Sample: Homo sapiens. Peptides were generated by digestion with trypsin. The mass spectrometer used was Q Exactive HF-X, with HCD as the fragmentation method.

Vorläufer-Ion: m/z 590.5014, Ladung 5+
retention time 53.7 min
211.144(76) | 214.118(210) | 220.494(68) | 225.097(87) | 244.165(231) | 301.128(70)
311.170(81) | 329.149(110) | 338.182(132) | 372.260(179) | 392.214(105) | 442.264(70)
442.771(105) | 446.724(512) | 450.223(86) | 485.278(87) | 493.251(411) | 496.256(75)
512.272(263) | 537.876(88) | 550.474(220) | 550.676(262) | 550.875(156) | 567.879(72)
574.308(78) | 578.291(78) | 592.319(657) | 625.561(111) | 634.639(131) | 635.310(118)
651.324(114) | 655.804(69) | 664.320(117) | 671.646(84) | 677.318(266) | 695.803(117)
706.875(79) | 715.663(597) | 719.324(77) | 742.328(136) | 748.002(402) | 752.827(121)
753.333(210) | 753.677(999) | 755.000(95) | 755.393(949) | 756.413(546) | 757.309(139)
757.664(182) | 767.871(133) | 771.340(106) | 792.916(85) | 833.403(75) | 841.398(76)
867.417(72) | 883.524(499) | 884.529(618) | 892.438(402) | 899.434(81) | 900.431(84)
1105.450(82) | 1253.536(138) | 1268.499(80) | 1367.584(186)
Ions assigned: 392.214 y4, 664.320 y11++, 833.403 y21+++, 550.474 y23^5, 567.879 y24^5, 338.182 b3, 655.804 b11++, 550.676 y23^5 iso1, 550.875 y23^5 iso2
Candidates, best first: {"LSHILEM[Oxidation]DHFALVVHEQIQYHSTGK": "60%"}
Probably mixed in: VNDQEGREEFYVHYVGFNR (4+), giving 214.118 b2, 493.251 y4, 592.319 y5, 892.438 y7, 1367.584 b11